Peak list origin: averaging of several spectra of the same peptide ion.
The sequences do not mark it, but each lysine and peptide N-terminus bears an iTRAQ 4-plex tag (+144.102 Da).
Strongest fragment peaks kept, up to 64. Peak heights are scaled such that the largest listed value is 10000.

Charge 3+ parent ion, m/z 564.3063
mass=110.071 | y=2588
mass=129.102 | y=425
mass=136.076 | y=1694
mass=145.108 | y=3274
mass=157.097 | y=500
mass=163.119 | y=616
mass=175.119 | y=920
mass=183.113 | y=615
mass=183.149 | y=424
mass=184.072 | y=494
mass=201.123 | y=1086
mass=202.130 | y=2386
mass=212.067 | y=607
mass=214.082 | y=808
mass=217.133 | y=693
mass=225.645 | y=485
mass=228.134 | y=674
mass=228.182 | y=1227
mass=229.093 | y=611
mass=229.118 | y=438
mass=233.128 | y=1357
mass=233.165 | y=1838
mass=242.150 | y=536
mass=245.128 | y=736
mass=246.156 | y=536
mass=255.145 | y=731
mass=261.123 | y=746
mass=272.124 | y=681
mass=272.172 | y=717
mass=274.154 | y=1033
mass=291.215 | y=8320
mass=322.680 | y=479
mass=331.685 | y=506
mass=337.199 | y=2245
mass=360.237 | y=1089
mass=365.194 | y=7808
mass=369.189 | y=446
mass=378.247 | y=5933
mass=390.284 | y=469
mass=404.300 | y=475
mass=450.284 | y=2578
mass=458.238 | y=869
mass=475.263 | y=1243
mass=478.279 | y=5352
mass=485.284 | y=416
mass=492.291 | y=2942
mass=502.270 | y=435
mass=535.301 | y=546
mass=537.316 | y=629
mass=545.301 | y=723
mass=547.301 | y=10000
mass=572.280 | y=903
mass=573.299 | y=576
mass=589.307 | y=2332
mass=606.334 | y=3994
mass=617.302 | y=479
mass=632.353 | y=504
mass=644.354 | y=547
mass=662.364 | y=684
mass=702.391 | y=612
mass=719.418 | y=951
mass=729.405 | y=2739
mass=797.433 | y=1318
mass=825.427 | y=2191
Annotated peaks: y(1) +K 291.215 | y(2) +S 378.247 | y(3) +N 492.291 | y(4) +N 606.334 | y(5) +I 719.418 | b(1) +G 202.130 | b(2) +Y 365.194 | b(3) +I 478.279 | b(5) +SP 662.364 | b(6) +Y 825.427 | y(2)-H2O 360.237 | y(3)-NH3 475.263 | y(4)-NH3 589.307 | y(5)-NH3 702.391 | b(4)-H2O 547.301 | b(5)-H2O 644.354 | a(2) 337.199 | a(3) 450.284 | a(6) 797.433 | int. IS-H2O 183.113 | int. IS 201.123 | int. IN 228.134 | int. NN 229.093 | int. PY-CO 233.128 | int. PY 261.123 | imm(Y) 136.076 | intact tag 145.108
Match: GYISPYFINNSK (very strong, 99%)
PTMs: only the fixed ones | Share of listed intensity explained: 72% | Bond coverage: 10 of 11

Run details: The sample is from Plasmodium falciparum. Fragmentation technique: HCD.